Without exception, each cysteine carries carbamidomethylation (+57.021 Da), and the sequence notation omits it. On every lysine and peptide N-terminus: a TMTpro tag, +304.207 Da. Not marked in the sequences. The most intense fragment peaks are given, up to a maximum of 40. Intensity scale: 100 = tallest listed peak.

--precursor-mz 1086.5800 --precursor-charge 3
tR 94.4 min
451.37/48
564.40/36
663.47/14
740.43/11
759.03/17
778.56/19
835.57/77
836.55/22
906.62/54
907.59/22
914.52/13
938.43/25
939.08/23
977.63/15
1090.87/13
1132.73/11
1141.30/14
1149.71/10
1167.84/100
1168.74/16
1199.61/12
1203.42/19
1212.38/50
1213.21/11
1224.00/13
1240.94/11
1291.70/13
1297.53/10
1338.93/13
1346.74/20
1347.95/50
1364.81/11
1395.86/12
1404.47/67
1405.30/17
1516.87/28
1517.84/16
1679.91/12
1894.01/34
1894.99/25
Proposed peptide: NASYSDSGLFGIYTISQATAAGDVIK
Confidence: 0.99
Formula: C133[13C]14H231N31[15N]4O47; Calculated monoisotopic mass: 3256.7113 Da; Bond coverage: 15 of 25; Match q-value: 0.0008; Neutral mass: 3256.718 Da; Specificity: one end was not made by the enzyme; Stretches of unproven order: N1-Y4, S5-L9, G11-I12, T14-I15, S16-Q17
Matched peaks: y1 = 451.37, y2 = 564.40, y3 = 663.47, y4 = 778.56, y5 = 835.57, y6 = 906.62, y7 = 977.63, y9 = 1149.71, y11 = 1364.81, b4 = 740.43, b9 = 1199.61, b10 = 1346.74, b12 = 1516.87, b12^2 = 759.03, b13 = 1679.91, b15 = 1894.01, b18^2 = 1090.87, b19^2 = 1141.30, b21^2 = 1212.38, b22^2 = 1240.94, b24^2 = 1347.95, b25^2 = 1404.47, y9-NH3 = 1132.73, b15-H2O^2 = 938.43, b20-H2O^2 = 1167.84, b21-H2O^2 = 1203.42, b24-H2O^2 = 1338.93, a6 = 914.52, y5 iso1 = 836.55, y6 iso1 = 907.59, b12 iso1 = 1517.84, b15 iso1 = 1894.99

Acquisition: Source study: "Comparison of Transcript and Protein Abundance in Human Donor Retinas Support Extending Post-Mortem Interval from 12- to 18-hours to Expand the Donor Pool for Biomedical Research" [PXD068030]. The sample was sourced from Homo sapiens. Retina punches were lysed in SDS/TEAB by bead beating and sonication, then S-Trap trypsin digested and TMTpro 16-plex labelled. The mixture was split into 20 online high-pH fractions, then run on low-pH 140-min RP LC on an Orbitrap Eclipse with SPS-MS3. Recorded for this sample: material: retina (macular punch inferior to fovea); mixed in multiplex: post-mortem interval 12 h and 18 h, 7 donors; fraction: high pH fraction 30% acetonitrile. Proteolytic enzyme: trypsin. Note that the data were acquired on Orbitrap Eclipse with CID fragmentation. Expect fragment mass errors of up to 0.5 m/z.